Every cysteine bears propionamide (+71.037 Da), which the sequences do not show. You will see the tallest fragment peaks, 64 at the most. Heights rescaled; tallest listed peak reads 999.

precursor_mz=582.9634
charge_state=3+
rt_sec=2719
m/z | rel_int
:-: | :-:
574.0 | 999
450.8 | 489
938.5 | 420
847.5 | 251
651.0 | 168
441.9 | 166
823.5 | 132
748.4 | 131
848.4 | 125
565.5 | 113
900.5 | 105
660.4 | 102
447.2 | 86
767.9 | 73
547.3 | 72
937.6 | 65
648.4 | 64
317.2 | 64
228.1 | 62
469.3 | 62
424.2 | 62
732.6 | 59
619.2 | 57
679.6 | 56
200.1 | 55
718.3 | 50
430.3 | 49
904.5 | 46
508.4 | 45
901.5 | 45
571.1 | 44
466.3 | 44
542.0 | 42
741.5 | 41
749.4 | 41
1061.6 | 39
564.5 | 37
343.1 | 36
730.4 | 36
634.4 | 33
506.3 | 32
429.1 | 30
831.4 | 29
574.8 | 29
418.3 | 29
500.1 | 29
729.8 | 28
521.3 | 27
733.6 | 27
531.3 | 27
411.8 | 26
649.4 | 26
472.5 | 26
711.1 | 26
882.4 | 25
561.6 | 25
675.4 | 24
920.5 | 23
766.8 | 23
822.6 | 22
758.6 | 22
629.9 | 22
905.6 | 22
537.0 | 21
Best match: HIGPDLDVPAGDIGTGGR
Conf.: almost certain, 99%
Elemental formula: C74H119N23O26; Calculated monoisotopic mass: 1745.8697 Da; Precursor mass error: -0.7 ppm; Matched intensity: 35%; Cleavages seen: 6 of 17; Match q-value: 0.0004; Measured neutral mass: 1745.868 Da
Annotation: 317.2 (b6²⁺); 424.2 (b8²⁺); 430.3 (y5-NH3); 441.9 (y10-H2O²⁺); 447.2 (y5); 450.8 (y10²⁺); 508.4 (b10²⁺); 651.0 (b13²⁺); 675.4 (y7); 748.4 (b7); 749.4 (b7 13C); 847.5 (b8); 848.4 (b8 13C); 900.5 (y10); 901.5 (y10 13C)

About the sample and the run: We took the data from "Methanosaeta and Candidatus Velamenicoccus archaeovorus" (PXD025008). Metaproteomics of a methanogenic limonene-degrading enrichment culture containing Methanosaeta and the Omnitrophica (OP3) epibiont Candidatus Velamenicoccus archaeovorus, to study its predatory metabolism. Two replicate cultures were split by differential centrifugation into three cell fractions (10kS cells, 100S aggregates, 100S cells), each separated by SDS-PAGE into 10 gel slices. The sample: run type: fraction series; organism: Methanosaeta and Candidatus Velamenicoccus archaeovorus (enrichment culture); material: cells; medium: methanogenic medium with limonene as carbon source; extract: 10 000 S pellet (10kS cells); fraction: gel slice 02. Proteolysis was carried out with trypsin. Spectra were acquired by CID fragmentation; the instrument was LTQ Orbitrap Velos. Expect fragment mass errors of up to 0.5 m/z.